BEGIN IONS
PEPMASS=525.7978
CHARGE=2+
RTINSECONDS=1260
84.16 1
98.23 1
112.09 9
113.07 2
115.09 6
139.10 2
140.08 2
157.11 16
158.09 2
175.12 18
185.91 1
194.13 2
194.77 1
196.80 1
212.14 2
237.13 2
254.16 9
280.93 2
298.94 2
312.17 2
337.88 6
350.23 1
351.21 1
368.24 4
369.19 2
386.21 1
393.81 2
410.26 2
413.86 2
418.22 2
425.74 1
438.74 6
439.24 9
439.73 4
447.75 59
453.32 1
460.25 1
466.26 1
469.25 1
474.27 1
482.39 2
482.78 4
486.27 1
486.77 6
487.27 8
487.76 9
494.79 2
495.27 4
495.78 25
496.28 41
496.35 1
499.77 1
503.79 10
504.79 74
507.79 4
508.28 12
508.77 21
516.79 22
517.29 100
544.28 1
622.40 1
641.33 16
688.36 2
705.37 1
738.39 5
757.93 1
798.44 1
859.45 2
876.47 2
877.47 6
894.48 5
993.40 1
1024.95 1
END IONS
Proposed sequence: RPRPGTGPGR
Probability: 0.99
PTMs: none
Calculated mass: 1049.5843 Da
Error: -3.1 ppm
From protein: Prolargin (PRELP, P51888)
Protein positions: 25-34
Ion assignments:
mz,ion
175.12,y1
386.21,y4
544.28,y6
641.33,y7
894.48,y9
447.75,y9(2+)
254.16,b2
410.26,b3
876.47,b9
438.74,b9(2+)
157.11,y1-H2O
158.09,y1-NH3
312.17,y3-NH3
369.19,y4-NH3
469.25,y5-H2O
877.47,y9-NH3
439.24,y9-NH3(2+)
237.13,b2-NH3
705.37,b7-NH3
859.45,b9-NH3
516.79,precursor-H2O(2+)
517.29,precursor-NH3(2+)
351.21,PRP internal
112.09,imm R-NH3

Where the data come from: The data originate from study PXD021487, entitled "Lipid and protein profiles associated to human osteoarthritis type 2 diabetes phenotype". Origin (species): Homo sapiens. Human articular cartilage from osteoarthritis patients with or without type 2 diabetes was profiled to find protein (and lipid) differences linked to the metabolic osteoarthritis/diabetes phenotype. The proteomic part uses label-free shotgun LC-MS/MS of cartilage digests. Sample details: material: cartilage tissue; clinical group: osteoarthritis; extract: tryptic peptide digest. Proteolysis: trypsin. How were the spectra acquired? On Q Exactive, using HCD.